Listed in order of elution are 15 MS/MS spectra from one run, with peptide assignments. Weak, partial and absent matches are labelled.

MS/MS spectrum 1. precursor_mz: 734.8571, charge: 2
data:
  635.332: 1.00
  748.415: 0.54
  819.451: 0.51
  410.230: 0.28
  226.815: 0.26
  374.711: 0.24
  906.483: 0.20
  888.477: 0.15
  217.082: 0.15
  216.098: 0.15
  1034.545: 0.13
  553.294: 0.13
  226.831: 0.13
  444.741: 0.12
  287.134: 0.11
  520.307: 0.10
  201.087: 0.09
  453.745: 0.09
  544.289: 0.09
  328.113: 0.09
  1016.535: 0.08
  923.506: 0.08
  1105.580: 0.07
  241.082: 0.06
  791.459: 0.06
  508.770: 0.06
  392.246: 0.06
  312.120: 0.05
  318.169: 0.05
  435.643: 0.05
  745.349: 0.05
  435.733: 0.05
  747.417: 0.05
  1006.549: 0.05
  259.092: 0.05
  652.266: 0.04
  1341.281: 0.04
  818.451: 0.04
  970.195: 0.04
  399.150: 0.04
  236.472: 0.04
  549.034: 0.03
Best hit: (tmtpro)-SQDLASQAEES
Reliability: 0.99
Explained intensity: 62% | Cleavage: one end was not made by the enzyme
Matched peaks:
392.246  b1
520.307  b2
635.332  b3
748.415  b4
819.451  b5
906.483  b6
1034.545  b7
1105.580  b8
217.082  y2-H2O
888.477  b6-H2O
1016.535  b7-H2O
791.459  a5
1006.549  a7
201.087  int(AE)
216.098  int(SQ)
241.082  int(EE-H2O)
259.092  int(EE)
287.134  int(ASQ)

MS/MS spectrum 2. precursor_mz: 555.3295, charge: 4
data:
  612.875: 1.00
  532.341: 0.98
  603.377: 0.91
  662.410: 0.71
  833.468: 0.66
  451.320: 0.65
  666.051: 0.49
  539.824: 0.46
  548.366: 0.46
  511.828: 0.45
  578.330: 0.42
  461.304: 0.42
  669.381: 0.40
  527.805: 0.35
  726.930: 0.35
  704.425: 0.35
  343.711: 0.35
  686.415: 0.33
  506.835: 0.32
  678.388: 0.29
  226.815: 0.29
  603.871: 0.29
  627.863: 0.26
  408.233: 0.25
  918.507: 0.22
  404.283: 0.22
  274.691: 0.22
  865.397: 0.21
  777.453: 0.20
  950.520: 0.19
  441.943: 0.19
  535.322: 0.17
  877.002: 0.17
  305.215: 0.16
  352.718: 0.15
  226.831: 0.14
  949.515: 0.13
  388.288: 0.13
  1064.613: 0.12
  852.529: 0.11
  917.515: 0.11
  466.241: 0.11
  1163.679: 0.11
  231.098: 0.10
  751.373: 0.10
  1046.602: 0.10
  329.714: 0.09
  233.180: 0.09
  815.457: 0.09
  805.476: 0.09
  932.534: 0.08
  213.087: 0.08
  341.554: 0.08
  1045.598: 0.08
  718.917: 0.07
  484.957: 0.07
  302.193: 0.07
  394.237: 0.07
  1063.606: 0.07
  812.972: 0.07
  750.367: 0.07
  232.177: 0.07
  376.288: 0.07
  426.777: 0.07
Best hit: (tmtpro)-K(tmtpro)DSDTVTVQSPK(tmtpro) via the M+1 peak
Reliability: 0.99
Explained intensity: 21%
Matched peaks:
451.320  y1
548.366  y2
274.691  y2²⁺
426.777  b2²⁺
527.805  b4²⁺
578.330  b5²⁺
627.863  b6²⁺
678.388  b7²⁺
669.381  b7-H2O²⁺
718.917  b8-H2O²⁺
305.215  intact tag

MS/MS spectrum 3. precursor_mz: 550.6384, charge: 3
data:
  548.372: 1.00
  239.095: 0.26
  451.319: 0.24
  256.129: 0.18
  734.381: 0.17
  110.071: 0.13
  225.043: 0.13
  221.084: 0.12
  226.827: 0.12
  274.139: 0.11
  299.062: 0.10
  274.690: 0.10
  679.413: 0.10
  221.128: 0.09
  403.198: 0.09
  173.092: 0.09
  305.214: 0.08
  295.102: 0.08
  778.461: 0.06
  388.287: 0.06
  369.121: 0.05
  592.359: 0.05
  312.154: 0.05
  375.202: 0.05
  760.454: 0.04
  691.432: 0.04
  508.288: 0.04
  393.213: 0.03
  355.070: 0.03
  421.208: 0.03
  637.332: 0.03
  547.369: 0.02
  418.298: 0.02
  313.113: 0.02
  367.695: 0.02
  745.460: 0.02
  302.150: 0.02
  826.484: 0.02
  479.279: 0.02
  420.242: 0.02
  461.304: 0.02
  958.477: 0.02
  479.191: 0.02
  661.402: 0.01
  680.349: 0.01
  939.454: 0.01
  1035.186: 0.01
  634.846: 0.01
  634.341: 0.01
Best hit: (tmtpro)-LSSVSHPEYIGR via the M+1 peak
Reliability: 0.99
Explained intensity: 17%
Matched peaks:
508.288  y4
637.332  y5
734.381  y6
367.695  y6²⁺
958.477  y8
418.298  b1
592.359  b3
691.432  b4
778.461  b5
760.454  b5-H2O
110.071  H immonium
305.214  intact tag

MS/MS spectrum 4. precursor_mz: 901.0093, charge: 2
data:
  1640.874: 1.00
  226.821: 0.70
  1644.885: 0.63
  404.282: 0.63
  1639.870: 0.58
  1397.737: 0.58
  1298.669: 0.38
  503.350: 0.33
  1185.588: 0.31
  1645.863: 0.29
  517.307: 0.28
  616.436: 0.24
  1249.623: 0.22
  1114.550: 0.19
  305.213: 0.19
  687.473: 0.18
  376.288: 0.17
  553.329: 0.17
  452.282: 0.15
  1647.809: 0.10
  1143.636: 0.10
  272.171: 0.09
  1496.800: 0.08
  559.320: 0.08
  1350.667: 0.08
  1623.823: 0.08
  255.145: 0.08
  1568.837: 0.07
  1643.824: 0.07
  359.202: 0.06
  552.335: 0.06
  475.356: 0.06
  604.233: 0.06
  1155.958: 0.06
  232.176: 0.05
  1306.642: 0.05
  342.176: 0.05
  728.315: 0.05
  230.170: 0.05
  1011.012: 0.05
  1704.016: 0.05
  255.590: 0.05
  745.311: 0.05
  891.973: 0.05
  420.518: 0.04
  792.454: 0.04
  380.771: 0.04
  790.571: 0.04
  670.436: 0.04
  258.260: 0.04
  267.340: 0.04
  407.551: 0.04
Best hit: (tmtpro)-VVLASN(-nh3)GSQVTVSPR
Reliability: 0.50
Other possibilities: (tmtpro)-VVLASNGSQ(-nh3)VTVSPR (0.20)
Matched peaks under the best match:
272.171  y2
359.202  y3
559.320  y5
1114.550  y11
1185.588  y12
1298.669  y13
1397.737  y14
404.282  b1
503.350  b2
616.436  b3
687.473  b4
1143.636  b9
255.145  y2-NH3
342.176  y3-NH3
376.288  a1
475.356  a2
305.213  intact tag

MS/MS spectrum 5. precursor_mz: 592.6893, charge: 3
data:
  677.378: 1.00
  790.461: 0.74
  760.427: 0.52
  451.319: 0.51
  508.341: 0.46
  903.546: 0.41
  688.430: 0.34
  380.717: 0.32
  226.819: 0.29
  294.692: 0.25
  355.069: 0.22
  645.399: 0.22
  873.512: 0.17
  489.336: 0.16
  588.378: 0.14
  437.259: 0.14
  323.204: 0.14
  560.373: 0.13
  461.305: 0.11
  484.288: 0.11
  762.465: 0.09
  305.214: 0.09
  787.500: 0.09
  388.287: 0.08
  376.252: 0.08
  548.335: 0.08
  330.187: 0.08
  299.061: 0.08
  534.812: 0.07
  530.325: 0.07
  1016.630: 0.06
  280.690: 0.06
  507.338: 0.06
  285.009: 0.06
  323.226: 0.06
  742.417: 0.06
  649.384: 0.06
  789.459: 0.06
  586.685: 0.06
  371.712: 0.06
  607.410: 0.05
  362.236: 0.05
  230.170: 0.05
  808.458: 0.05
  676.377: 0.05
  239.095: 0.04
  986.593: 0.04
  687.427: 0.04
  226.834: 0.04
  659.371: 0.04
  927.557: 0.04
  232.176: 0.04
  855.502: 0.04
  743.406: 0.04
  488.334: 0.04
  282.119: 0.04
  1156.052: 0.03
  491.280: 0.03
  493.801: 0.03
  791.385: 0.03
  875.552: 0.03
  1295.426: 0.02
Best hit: (tmtpro)-GVSEILIN(deam)GHK(tmtpro)
Reliability: 0.99
Explained intensity: 63%
Matched peaks:
451.319  y1
588.378  y2
294.692  y2²⁺
645.399  y3
323.204  y3²⁺
760.427  y4
380.717  y4²⁺
873.512  y5
437.259  y5²⁺
986.593  y6
493.801  y6²⁺
362.236  b1
461.305  b2
548.335  b3
677.378  b4
790.461  b5
903.546  b6
1016.630  b7
742.417  y4-H2O
743.406  y4-NH3
530.325  b3-H2O
659.371  b4-H2O
649.384  a4
762.465  a5
875.552  a6
586.685  p-H2O³⁺
305.214  intact tag

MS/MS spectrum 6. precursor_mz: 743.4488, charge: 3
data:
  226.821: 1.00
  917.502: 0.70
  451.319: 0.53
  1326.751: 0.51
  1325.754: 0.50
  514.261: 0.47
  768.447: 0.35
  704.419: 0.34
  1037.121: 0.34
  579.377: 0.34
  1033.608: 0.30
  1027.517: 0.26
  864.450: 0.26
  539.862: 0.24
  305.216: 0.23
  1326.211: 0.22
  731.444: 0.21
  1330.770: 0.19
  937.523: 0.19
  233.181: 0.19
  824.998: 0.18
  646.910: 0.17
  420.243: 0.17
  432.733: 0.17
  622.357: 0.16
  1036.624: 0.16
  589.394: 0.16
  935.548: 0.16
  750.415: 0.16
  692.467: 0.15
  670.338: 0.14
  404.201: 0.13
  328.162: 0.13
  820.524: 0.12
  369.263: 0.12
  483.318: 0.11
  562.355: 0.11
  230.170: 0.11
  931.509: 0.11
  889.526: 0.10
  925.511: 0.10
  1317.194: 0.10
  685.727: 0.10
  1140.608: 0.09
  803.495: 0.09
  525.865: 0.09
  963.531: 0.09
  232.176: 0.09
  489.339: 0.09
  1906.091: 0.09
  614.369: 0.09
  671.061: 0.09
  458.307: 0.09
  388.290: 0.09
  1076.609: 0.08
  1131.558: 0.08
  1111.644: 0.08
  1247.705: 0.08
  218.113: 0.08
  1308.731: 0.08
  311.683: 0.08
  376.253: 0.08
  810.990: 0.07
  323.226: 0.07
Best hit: (tmtpro)-DK(tmtpro)LLVDDQIQK(tmtpro) via the M+1 peak
Reliability: 0.90
Explained intensity: 28%
Matched peaks:
451.319  y1
579.377  y2
692.467  y3
820.524  y4
935.548  y5
420.243  b1
483.318  b3²⁺
539.862  b4²⁺
589.394  b5²⁺
646.910  b6²⁺
704.419  b7²⁺
768.447  b8²⁺
824.998  b9²⁺
562.355  y2-NH3
803.495  y4-NH3
305.216  intact tag

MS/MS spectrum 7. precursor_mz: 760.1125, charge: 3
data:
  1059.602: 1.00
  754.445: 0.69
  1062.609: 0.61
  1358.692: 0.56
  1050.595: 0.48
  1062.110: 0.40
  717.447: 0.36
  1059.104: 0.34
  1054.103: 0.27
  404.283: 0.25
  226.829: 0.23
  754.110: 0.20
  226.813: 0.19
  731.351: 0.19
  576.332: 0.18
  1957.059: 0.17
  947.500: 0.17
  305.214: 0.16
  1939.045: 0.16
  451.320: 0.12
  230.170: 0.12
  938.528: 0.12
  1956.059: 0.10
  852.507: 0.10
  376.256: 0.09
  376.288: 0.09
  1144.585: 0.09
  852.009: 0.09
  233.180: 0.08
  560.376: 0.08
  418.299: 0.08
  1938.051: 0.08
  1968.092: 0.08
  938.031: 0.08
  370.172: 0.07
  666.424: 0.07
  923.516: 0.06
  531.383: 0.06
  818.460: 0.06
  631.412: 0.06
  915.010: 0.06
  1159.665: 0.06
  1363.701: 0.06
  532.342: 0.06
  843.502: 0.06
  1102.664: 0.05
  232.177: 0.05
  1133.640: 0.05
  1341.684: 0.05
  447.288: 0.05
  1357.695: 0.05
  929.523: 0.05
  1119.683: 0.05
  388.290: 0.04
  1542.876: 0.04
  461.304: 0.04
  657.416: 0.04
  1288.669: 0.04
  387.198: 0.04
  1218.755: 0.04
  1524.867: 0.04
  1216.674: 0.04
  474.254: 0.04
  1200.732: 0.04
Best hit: (tmtpro)-VGDEIEIVGIRP(ox)TQK(tmtpro)
Reliability: 0.70
Matched peaks:
451.320  y1
1119.683  y7
1218.755  y8
666.424  y9²⁺
852.009  y12²⁺
938.031  y14²⁺
404.283  b1
461.304  b2
576.332  b3
818.460  b5
947.500  b6
1159.665  b8
1216.674  b9
1102.664  y7-NH3
1200.732  y8-H2O
657.416  y9-H2O²⁺
843.502  y12-NH3²⁺
929.523  y14-NH3²⁺
376.288  a1
754.110  p-H2O³⁺
754.445  p-NH3³⁺
305.214  intact tag
852.507  y12²⁺ M+1
938.528  y14²⁺ M+1

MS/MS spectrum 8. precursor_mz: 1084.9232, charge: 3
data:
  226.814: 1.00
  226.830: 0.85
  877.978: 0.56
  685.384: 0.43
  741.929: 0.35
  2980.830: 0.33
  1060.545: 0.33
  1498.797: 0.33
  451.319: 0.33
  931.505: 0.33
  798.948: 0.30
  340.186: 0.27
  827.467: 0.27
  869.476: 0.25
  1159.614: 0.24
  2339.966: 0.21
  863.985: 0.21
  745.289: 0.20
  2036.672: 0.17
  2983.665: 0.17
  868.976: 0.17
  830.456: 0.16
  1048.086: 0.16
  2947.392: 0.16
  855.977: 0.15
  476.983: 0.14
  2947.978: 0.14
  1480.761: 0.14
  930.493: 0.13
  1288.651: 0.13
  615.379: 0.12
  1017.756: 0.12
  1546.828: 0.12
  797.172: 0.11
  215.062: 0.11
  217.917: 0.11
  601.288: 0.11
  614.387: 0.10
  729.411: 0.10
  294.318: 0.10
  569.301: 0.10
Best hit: (tmtpro)-MSK(tmtpro)VEADLNGTPIEVETTS(fo)YK(tmtpro)
Reliability: 0.90
Explained intensity: 47%
Matched peaks:
451.319  y1
614.387  y2
729.411  y3
830.456  y4
931.505  y5
1060.545  y6
1159.614  y7
1288.651  y8
1498.797  y10
685.384  b7²⁺
741.929  b8²⁺
798.948  b9²⁺
827.467  b10²⁺
877.978  b11²⁺
868.976  b11-H2O²⁺
869.476  b11-NH3²⁺
340.186  int(PIE)

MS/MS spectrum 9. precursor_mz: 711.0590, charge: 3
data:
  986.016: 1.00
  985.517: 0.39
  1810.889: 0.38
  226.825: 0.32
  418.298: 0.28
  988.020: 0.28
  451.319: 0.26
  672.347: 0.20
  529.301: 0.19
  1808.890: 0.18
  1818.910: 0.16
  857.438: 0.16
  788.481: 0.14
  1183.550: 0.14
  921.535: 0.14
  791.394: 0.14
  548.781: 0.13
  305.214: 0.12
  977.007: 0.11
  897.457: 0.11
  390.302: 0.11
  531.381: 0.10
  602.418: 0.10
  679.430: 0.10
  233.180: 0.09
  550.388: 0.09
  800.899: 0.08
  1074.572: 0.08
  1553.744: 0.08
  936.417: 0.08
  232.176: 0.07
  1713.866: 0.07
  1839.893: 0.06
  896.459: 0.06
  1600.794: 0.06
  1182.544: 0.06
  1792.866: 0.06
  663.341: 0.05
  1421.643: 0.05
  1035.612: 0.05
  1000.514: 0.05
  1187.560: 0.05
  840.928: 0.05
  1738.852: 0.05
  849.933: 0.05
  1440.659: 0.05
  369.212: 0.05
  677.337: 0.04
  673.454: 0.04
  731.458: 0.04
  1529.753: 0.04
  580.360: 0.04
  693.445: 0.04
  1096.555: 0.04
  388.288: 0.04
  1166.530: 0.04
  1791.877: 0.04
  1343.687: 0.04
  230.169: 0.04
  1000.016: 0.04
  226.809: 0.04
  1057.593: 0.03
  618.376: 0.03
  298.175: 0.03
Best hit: (tmtpro)-IIAADNGDAWVEVK(tmtpro) with a sodium ion in place of a proton (+21.982 Da); the site is not settled
Reliability: 0.90
Matched peaks:
451.319  y1
550.388  y2
679.430  y3
1035.612  y6
1343.687  y9
672.347  y9²⁺
1529.753  y11
1600.794  y12
800.899  y12²⁺
1713.866  y13
857.438  y13²⁺
418.298  b1
531.381  b2
602.418  b3
673.454  b4
788.481  b5
1096.555  b8
663.341  y9-H2O²⁺
390.302  a1
305.214  intact tag

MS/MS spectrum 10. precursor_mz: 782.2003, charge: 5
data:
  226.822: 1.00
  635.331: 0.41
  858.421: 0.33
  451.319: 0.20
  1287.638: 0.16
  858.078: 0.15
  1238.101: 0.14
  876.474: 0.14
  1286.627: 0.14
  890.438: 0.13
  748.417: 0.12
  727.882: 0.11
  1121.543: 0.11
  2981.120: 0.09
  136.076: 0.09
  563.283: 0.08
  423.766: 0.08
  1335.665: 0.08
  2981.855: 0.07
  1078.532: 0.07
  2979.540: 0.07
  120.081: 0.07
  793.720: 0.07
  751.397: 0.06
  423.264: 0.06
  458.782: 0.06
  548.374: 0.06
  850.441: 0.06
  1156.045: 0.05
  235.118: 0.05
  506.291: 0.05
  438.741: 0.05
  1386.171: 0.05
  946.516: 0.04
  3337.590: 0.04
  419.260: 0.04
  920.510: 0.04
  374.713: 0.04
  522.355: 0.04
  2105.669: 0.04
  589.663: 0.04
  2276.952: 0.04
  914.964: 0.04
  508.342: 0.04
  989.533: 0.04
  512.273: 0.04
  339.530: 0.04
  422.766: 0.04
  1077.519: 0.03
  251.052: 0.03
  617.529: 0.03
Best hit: (tmtpro)-NSEIQFLTPPPHSYYEMIPERVPGVTEDISR via the M+1 peak
Reliability: 0.90
Explained intensity: 28%
Matched peaks:
727.882  y13²⁺
1238.101  y21²⁺
1286.627  y22²⁺
890.438  y23³⁺
419.260  b1
506.291  b2
635.331  b3
748.417  b4
876.474  b5
120.081  F immonium
136.076  Y immonium

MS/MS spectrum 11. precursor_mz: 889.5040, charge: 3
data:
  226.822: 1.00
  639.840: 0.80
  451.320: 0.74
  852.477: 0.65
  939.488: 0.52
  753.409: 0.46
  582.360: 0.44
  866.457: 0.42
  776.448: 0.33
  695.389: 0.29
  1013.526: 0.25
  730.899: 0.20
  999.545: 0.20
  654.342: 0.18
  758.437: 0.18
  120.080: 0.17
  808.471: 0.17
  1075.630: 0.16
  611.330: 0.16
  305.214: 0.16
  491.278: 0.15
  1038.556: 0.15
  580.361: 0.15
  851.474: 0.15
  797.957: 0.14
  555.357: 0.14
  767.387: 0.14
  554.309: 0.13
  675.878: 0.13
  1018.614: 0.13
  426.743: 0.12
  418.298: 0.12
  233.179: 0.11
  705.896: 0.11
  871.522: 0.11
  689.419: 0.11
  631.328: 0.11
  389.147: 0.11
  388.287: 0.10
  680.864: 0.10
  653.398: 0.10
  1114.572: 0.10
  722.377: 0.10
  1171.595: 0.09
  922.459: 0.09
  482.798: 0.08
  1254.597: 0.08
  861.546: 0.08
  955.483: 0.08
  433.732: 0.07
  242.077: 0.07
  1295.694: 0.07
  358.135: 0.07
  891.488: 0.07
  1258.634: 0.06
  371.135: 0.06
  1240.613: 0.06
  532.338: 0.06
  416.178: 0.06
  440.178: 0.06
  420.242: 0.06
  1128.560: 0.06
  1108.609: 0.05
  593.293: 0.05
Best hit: (tmtpro)-LHIGD(-h2o)GLDNGVTIGPLIDEK(tmtpro)
Reliability: 0.45
Other possibilities: (tmtpro)-LHIGDGLD(-h2o)NGVTIGPLIDEK(tmtpro) (0.40)
Matched peaks under the best match:
451.320  y1
580.361  y2
695.389  y3
808.471  y4
1018.614  y6
1075.630  y7
418.298  b1
555.357  b2
554.309  b8²⁺
611.330  b9²⁺
639.840  b10²⁺
631.328  b10-NH3²⁺
680.864  b11-NH3²⁺
730.899  b12-H2O²⁺
305.214  intact tag

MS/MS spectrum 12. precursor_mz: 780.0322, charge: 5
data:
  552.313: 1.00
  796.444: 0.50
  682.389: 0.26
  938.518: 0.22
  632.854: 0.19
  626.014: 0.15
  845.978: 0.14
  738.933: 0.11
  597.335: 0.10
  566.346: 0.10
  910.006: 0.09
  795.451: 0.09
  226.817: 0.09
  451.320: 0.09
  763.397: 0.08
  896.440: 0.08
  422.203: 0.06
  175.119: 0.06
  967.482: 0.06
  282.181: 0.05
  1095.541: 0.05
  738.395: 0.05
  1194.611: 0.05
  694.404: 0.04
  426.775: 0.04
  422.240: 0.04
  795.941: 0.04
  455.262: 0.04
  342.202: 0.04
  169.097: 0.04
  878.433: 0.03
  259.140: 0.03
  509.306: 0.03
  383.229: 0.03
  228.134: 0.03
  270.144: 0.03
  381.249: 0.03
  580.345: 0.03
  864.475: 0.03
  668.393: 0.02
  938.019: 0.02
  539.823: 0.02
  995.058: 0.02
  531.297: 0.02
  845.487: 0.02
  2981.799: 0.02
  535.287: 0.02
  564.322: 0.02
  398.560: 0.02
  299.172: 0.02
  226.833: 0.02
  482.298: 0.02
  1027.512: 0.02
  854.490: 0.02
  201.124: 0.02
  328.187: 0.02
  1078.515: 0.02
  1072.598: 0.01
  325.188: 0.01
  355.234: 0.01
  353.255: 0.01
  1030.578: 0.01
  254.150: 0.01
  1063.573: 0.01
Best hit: (tmtpro)-DK(tmtpro)PEDAVLDVQGIATVTPAIVQAC(cam)TQDK(tmtpro) via the M+1 peak
Reliability: 0.99
Explained intensity: 51%
Matched peaks:
451.320  y1
566.346  y2
694.404  y3
795.451  y4
426.775  b2²⁺
539.823  b4²⁺
597.335  b5²⁺
632.854  b6²⁺
682.389  b7²⁺
738.933  b8²⁺
796.444  b9²⁺
845.978  b10²⁺
910.006  b11²⁺
938.518  b12²⁺
995.058  b13²⁺
1030.578  b14²⁺
1072.598  b15-NH3²⁺
169.097  int(PA)
201.124  int(TV)
228.134  int(VQ)
270.144  int(TPA)
282.181  int(PAI)
299.172  int(QGI)
328.187  int(VLD)
381.249  int(PAIV)
383.229  int(TPAI)
509.306  int(PAIVQ)
580.345  int(PAIVQA)

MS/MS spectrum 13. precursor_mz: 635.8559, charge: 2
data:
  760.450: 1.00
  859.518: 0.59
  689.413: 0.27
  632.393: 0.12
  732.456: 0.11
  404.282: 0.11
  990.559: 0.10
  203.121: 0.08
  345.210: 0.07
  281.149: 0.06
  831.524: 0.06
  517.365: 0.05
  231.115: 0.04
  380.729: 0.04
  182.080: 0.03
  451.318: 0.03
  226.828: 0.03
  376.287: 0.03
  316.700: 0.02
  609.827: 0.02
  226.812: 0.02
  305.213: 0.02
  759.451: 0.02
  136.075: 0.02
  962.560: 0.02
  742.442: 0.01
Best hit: (tmtpro)-VLDGAVMVY
Reliability: 0.99
Explained intensity: 92% | Cleavage: one end was not made by the enzyme
Matched peaks:
182.080  y1
281.149  y2
404.282  b1
517.365  b2
632.393  b3
689.413  b4
760.450  b5
859.518  b6
990.559  b7
742.442  b5-H2O
376.287  a1
732.456  a5
831.524  a6
962.560  a7
203.121  int(VM-CO)
231.115  int(VM)
136.075  Y immonium
305.213  intact tag

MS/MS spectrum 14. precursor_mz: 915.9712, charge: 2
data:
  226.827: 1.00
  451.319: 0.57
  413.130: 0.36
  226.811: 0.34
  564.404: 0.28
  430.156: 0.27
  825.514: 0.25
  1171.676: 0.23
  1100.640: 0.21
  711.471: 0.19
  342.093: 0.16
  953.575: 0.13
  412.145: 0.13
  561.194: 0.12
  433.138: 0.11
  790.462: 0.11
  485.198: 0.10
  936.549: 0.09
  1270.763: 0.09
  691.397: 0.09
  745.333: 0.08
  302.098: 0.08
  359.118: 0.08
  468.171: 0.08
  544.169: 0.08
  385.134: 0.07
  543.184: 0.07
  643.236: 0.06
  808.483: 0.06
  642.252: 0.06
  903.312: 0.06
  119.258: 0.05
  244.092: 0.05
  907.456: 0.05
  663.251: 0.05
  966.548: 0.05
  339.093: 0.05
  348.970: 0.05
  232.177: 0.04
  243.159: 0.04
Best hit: QDDAMVAFQNFIK(tmtpro)
Reliability: 0.99
Explained intensity: 61%
Matched peaks:
451.319  y1
564.404  y2
711.471  y3
825.514  y4
953.575  y5
1100.640  y6
1171.676  y7
244.092  b2
359.118  b3
430.156  b4
561.194  b5
808.483  y4-NH3
936.549  y5-NH3
342.093  b3-NH3
412.145  b4-H2O
413.130  b4-NH3
543.184  b5-H2O
544.169  b5-NH3
642.252  b6-H2O
643.236  b6-NH3
907.456  p-NH3²⁺
302.098  int(DDA)
433.138  int(DDAM)

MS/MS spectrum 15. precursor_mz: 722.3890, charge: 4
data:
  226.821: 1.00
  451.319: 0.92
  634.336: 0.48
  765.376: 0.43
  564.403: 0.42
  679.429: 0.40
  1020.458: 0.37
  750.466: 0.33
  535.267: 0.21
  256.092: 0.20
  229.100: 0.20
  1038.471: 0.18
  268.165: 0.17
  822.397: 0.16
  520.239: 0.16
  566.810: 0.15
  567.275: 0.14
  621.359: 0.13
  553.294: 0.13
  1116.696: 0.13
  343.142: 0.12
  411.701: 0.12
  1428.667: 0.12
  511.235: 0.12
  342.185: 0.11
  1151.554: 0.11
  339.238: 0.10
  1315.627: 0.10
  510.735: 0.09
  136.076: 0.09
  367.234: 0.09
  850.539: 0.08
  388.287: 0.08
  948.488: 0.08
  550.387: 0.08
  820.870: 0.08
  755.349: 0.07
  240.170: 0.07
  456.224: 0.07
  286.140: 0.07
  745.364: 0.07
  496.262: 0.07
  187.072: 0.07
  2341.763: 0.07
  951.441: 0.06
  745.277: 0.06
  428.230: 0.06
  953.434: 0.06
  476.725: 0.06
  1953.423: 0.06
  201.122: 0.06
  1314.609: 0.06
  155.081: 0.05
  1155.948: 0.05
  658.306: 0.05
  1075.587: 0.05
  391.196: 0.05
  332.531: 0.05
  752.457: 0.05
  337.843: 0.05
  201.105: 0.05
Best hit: (tmtpro)-DDVMGESLYNPMLPGIVADLK(tmtpro) via the M+1 peak
Reliability: 0.99
Explained intensity: 62%
Matched peaks:
451.319  y1
564.403  y2
679.429  y3
750.466  y4
1116.696  y8
535.267  b2
634.336  b3
765.376  b4
822.397  b5
951.441  b6
1038.471  b7
1151.554  b8
1314.609  b9
1428.667  b10
1020.458  b7-H2O
155.081  int(PG)
187.072  int(GE)
201.105  int(PM-CO)
201.122  int(SL)
229.100  int(PM)
268.165  int(LPG)
286.140  int(VAD)
342.185  int(PML)
343.142  int(NPM)
367.234  int(PGIV)
391.196  int(LYN)
456.224  int(NPML)
496.262  int(PMLPG)
553.294  int(PGIVAD)
136.076  Y immonium

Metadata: Digestion protease: trypsin. Instrument | Orbitrap Fusion Lumos.